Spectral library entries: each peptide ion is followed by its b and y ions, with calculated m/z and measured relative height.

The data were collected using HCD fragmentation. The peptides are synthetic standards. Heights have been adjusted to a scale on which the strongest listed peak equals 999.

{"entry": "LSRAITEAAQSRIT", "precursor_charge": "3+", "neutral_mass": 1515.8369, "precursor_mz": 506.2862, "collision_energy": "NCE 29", "mzs": [120.066,233.150,271.176,302.674,321.700,338.193,357.224,373.711,386.222,389.251,421.740,428.262,457.259,476.283,521.288,541.346,604.341,642.393,642.855,658.868,675.378,699.397,702.384,746.416,771.436,842.473,875.458,913.510], "intensities": [100,26,12,91,50,81,34,33,145,71,195,61,39,749,15,204,999,166,272,16,610,102,57,318,550,415,57,158], "assignment": ["y1","y2","b5++","y5++","b6++","y6++","b3","y7++","b7++","y3","b8++","b4","b9++","y4","b10++","b5","y5","b6","b12++","y12++","y6","b13++","y13++","y7","b7","b8","y8","b9"]}

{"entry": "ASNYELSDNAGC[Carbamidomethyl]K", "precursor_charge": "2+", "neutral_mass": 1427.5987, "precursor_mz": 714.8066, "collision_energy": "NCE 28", "mzs": [147.113,159.076,273.119,307.143,364.165,435.202,436.183,549.245,565.225,578.751,635.772,664.272,678.309,751.304,864.388,993.431,1156.494,1270.537], "intensities": [93,73,282,80,198,94,140,157,154,50,48,235,85,967,999,725,289,50], "assignment": ["y1","b2","b3","y2","y3","y4","b4","y5","b5","y10++","y11++","y6","b6","y7","y8","y9","y10","y11"]}

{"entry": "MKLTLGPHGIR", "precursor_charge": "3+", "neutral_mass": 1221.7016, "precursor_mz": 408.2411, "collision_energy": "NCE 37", "mzs": [175.119,241.645,260.143,288.203,290.172,294.183,318.682,345.224,373.227,375.224,425.748,474.274,482.283,482.290,546.338,579.336,636.358,644.380,749.442,850.489,963.573], "intensities": [297,291,55,42,227,5,405,459,45,198,102,5,347,347,6,401,999,6,426,341,75], "assignment": ["y1","y4++","b2","y2","y5++","b5++","y6++","y3","b3","y7++","y8++","b4","y4","y9++","y10++","y5","y6","b6","y7","y8","y9"]}

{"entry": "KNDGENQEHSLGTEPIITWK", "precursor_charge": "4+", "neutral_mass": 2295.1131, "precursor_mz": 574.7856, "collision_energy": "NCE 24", "mzs": [147.113,274.166,329.643,333.192,358.172,379.234,393.672,434.240,470.880,513.894,544.236,547.324,570.239,626.781,655.292,660.408,705.816,757.461,770.337,818.864,875.406], "intensities": [46,38,10,51,14,866,10,147,11,10,15,419,29,83,162,97,285,506,999,142,79], "assignment": ["y1","y4++","b6++","y2","b3","y6++","b7++","y3","b13+++","b14+++","b5","y4","b10++","b11++","b12++","y5","b13++","y6","b14++","b15++","b16++"]}

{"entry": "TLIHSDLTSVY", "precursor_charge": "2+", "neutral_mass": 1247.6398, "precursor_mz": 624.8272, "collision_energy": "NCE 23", "mzs": [182.081,215.139,281.150,368.182,390.716,441.240,465.282,469.229,484.756,534.290,552.314,582.313,667.341,780.425,881.473,921.431,968.505,1034.515,1067.573], "intensities": [999,48,358,83,29,72,27,48,215,166,21,7,57,207,317,13,877,42,460], "assignment": ["y1","b2","y2","y3","b7++","b8++","b4","y4","b9++","b10++","b5","y5","b6","b7","b8","y8","b9","y9","b10"]}

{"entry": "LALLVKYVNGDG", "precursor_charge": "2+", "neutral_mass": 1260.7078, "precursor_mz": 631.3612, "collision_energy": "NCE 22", "mzs": [185.128,191.066,298.213,362.131,411.297,510.365,539.301,593.845,752.357,851.426,900.592,964.510,1014.635,1077.594], "intensities": [589,216,897,375,321,236,288,633,454,999,536,688,251,339], "assignment": ["b2","y2","b3","y4","b4","b5","y10++","b11++","y7","y8","b8","y9","b9","y10"]}

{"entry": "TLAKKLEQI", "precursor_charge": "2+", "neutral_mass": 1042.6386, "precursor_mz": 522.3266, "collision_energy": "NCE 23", "mzs": [132.102,215.139,260.160,286.176,415.261,456.779,471.803,542.366,630.382,655.450,758.477,784.493,829.514], "intensities": [89,578,118,118,463,326,112,44,120,105,212,196,999], "assignment": ["y1","b2","y2","b3","y7++","b8++","y8++","b5","y5","b6","y6","b7","y7"]}

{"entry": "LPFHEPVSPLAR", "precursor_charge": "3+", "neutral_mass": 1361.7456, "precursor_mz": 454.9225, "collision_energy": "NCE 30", "mzs": [175.119,211.144,228.650,246.156,272.166,312.661,359.240,361.187,370.227,410.721,454.237,456.293,495.271,503.277,543.325,576.812,624.314,625.338,642.393,721.367,739.446,820.435,868.489,907.467,1005.548], "intensities": [111,83,506,95,140,56,237,204,71,39,92,999,63,246,944,84,286,431,86,65,538,100,177,21,41], "assignment": ["y1","b2","y4++","y2","y5++","b5++","y3","b6++","y7++","b7++","b8++","y4","b4","y9++","y5","y10++","b5","y11++","y6","b6","y7","b7","y8","b8","y9"]}

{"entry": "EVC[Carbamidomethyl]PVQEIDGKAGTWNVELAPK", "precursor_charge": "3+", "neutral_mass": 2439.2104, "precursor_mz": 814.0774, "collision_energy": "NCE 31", "mzs": [147.113,229.118,244.166,315.203,389.149,428.287,557.329,656.398,685.875,743.388,770.441,799.930,842.371,864.452,928.481,956.520,978.015,1026.542,1106.557,1114.589,1185.626,1370.743,1485.770], "intensities": [263,229,999,215,248,124,61,87,170,182,79,144,58,254,333,126,99,753,272,266,212,115,90], "assignment": ["y1","b2","y2","y3","b3","y4","y5","y6","y13++","y14++","y7","y15++","b7","y16++","y17++","y8","y18++","y19++","y20++","y10","y11","y13","y14"]}

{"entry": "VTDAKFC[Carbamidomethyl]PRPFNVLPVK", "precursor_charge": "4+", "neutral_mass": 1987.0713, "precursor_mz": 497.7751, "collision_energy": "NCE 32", "mzs": [147.113,201.123,246.181,258.145,316.150,343.234,387.187,456.318,534.638,558.317,583.856,596.659,630.342,660.332,663.871,717.353,737.405,766.888,801.453,823.430,836.971,871.956,913.551,919.434], "intensities": [529,217,92,32,22,676,23,84,144,362,154,475,999,27,167,554,635,114,160,64,105,54,24,27], "assignment": ["y1","b2","y2","b5++","b3","y3","b4","y4","y13+++","y14+++","y10++","y15+++","y16+++","b11++","y11++","b12++","y12++","b13++","y13++","b14++","y14++","b15++","y8","b8"]}

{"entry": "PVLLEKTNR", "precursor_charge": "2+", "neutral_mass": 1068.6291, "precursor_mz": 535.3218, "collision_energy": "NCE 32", "mzs": [175.119,197.128,259.656,289.162,310.213,324.177,380.719,390.210,423.297,437.261,486.795,518.305,552.339,647.347,680.434,760.431,781.482,873.515,895.525,972.584], "intensities": [85,931,5,36,502,31,124,141,65,624,220,346,43,613,10,697,6,999,5,155], "assignment": ["y1","b2","y4++","y2","b3","y5++","y6++","y3","b4","y7++","y8++","y4","b5","y5","b6","y6","b7","y7","b8","y8"]}

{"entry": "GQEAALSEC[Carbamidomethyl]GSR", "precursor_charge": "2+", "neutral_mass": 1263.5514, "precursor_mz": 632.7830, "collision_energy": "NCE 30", "mzs": [175.119,186.087,262.151,315.130,319.172,386.167,457.204,479.203,608.246,695.278,808.362,879.399,950.436,1079.479], "intensities": [39,638,33,280,45,44,111,247,333,999,875,823,681,709], "assignment": ["y1","b2","y2","b3","y3","b4","b5","y4","y5","y6","y7","y8","y9","y10"]}